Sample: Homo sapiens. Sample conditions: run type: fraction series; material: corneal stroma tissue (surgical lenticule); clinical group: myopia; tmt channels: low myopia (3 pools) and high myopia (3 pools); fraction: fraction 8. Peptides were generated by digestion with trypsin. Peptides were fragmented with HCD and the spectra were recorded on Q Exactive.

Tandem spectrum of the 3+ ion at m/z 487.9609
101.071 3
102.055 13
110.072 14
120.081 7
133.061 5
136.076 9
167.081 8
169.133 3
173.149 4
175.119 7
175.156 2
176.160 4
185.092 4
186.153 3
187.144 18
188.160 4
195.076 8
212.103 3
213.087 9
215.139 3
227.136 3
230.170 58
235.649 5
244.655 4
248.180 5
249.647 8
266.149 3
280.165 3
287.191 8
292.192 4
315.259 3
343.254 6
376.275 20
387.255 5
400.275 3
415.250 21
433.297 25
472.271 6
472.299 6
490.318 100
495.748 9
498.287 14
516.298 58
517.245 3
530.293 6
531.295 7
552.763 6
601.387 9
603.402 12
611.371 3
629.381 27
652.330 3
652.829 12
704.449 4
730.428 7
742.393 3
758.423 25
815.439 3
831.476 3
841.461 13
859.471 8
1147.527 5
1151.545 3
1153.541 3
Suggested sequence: [TMT6plex]-GQTLETLGGK[TMT6plex] (prob. 99%)
Modified residues: a TMT 6/10/11-plex tag on the N-terminus and a TMT 6/10/11-plex tag on K10 | Monoisotopic mass: 1460.8604 Da | Bond coverage: 9 of 9 | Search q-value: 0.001 | Source protein: Transforming growth factor-beta-induced protein ig-h3 (TGFBI, Q15582) | Measured neutral mass: 1460.861 Da | Stretches of unproven order: none
Annotation: 490.32 is y3, 230.17 is tag ion, 516.30 is b3, 629.38 is b4, 758.42 is b5, 433.30 is y2, 415.25 is b2, 376.28 is y1, 187.14 is internal TL-28, 498.29 is b3-18, 841.46 is b6-18, 102.06 is immonium E, 603.40 is y4, 601.39 is a4, 287.19 is b1, 859.47 is b6, 730.43 is a5, 387.26 is a2, 704.45 is y5, 215.14 is internal TL, 611.37 is b4-18, 101.07 is immonium Q, 831.48 is a6